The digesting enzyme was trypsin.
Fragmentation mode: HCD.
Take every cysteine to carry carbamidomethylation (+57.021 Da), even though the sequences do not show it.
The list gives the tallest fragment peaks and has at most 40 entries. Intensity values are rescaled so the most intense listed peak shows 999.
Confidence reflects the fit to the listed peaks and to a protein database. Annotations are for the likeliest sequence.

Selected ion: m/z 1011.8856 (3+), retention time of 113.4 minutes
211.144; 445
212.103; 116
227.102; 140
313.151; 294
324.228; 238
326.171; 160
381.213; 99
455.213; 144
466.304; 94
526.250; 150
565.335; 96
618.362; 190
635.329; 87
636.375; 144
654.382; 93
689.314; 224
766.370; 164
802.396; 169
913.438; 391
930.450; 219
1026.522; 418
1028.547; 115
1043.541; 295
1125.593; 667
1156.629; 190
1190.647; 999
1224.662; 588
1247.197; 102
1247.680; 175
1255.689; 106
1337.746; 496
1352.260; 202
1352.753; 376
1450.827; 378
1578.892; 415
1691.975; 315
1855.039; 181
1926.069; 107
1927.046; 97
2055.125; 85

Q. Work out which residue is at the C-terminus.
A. R (arginine).

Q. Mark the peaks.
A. 635.329 y5; 766.370 y6 +M; 913.438 y7 +F; 1026.522 y8 +I; 1125.593 y9 +V; 1224.662 y10 +V; 1337.746 y11 +L; 1450.827 y12 +L; 1578.892 y13 +Q; 1691.975 y14 +L; 1855.039 y15 +Y; 1926.069 y16 +A; 2055.125 y17 +E; 1190.647 y20^2 +PEV; 1247.197 y21^2 +L; 1352.260 y23^2 +PL; 654.382 b7; 212.103 b3-H2O; 313.151 b4-H2O; 636.375 b7-H2O; 211.144 int PL; 227.102 int PE; 324.228 int PLL; 326.171 int PEV; 455.213 int PEVE; 526.250 int PEVEA; 689.314 int PEVEAY; 1352.753 y23^2 M+1

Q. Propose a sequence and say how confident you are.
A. AASTPLLPEVEAYLQLLVVIFMMNSKR
Conf.: 99%

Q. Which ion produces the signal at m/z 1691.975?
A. At m/z 1691.975 the ion is y14, which denotes the last 14 residues (LQLLVVIFMMNSKR), charge 1+.